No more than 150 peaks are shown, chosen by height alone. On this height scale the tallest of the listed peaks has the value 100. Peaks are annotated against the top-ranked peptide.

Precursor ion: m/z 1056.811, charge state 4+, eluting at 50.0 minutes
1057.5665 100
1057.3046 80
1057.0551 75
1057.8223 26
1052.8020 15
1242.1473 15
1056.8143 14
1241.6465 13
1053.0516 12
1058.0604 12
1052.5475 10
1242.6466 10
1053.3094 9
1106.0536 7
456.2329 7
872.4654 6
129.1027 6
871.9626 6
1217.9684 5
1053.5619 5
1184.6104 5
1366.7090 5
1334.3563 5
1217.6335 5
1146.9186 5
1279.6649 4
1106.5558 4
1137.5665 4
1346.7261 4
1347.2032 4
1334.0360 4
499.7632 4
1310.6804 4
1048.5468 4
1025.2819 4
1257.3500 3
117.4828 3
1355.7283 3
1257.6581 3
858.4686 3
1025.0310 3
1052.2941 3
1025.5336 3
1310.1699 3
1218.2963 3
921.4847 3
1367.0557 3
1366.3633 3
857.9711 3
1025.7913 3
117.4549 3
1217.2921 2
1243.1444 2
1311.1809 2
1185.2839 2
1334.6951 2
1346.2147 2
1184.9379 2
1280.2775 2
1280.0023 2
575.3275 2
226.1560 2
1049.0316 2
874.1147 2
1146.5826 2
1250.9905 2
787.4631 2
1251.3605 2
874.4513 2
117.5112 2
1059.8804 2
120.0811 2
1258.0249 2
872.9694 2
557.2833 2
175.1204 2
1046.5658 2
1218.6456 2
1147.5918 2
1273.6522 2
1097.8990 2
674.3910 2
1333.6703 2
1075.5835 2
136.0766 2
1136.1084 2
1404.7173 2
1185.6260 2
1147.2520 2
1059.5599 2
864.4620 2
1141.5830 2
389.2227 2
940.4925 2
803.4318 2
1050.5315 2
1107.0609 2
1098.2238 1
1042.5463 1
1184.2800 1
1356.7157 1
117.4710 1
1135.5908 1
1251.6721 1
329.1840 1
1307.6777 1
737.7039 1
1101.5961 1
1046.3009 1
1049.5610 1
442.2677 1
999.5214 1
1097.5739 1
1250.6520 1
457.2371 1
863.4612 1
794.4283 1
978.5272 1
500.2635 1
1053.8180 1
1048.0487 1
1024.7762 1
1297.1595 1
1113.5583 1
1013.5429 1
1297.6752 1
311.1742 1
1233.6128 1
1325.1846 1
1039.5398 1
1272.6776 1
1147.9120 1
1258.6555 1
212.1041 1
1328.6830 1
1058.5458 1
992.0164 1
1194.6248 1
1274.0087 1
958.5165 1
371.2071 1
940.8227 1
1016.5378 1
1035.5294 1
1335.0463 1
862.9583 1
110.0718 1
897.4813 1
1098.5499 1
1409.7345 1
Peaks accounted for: 175.1204: y1, 456.2329: y4, 499.7632: y9++, 1113.5583: y10, 557.2833: y10++, 1135.5908: y20++, 1241.6465: y22++, 1310.1699: y23++, 897.4813: y24+++, 1409.7345: y25++, 1097.5739: y29+++, 1146.5826: y30+++, 1184.2800: y31+++, 1217.2921: y32+++, 1333.6703: y35+++, 1024.7762: y36++++, 226.1560: b2, 389.2227: b3, 575.3275: b5, 674.3910: b6, 787.4631: b7, 803.4318: b14++, 871.9626: b15++, 1184.6104: y21-NH3++, 371.2071: b3-H2O, 329.1840: b6-NH3++, 794.4283: b14-H2O++, 862.9583: b15-H2O++, 863.4612: b15-NH3++, 1052.2941: precursor-H2O++++, 1052.5475: precursor-NH3++++, 442.2677: NTLL internal, 110.0718: imm(H), 120.0811: imm(F), 136.0766: imm(Y), 457.2371: y4 isotope, 500.2635: y9++ isotope, 872.4654: b15++ isotope, 872.9694: b15++ 2nd isotope, 1025.0310: y36++++ isotope, 1025.2819: y36++++ 2nd isotope, 1025.5336: y36++++ 3rd isotope, 1052.8020: precursor-NH3++++ isotope, 1053.0516: precursor-NH3++++ 2nd isotope, 1053.3094: precursor-NH3++++ 3rd isotope, 1097.8990: y29+++ isotope, 1098.2238: y29+++ 2nd isotope, 1098.5499: y29+++ 3rd isotope, 1146.9186: y30+++ isotope, 1147.2520: y30+++ 2nd isotope, 1147.5918: y30+++ 3rd isotope, 1217.6335: y32+++ isotope, 1217.9684: y32+++ 2nd isotope, 1218.2963: y32+++ 3rd isotope, 1242.1473: y22++ isotope, 1242.6466: y22++ 2nd isotope, 1243.1444: y22++ 3rd isotope, 1310.6804: y23++ isotope, 1311.1809: y23++ 2nd isotope
Sequences that fit:
- KPYSVVLFDEVEKAHPDVFNTLLQILDDGRLTDSHGR | 0.90
Chemical formula: C189H295N51O59; Organism: Nitratidesulfovibrio vulgaris

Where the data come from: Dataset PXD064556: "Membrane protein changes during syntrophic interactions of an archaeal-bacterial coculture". Species in the dataset: Nitratidesulfovibrio vulgaris str. Hildenborough and Methanococcus maripaludis S2. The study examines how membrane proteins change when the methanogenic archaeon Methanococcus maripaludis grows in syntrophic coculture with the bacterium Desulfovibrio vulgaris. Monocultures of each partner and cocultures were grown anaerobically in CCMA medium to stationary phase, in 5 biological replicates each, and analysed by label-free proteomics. Sample details: material: whole cells; medium: CCMA medium, anaerobic, 37 °C; time: stationary phase. Protease: trypsin. Instrument: Orbitrap Exploris 480 (fragmentation by HCD).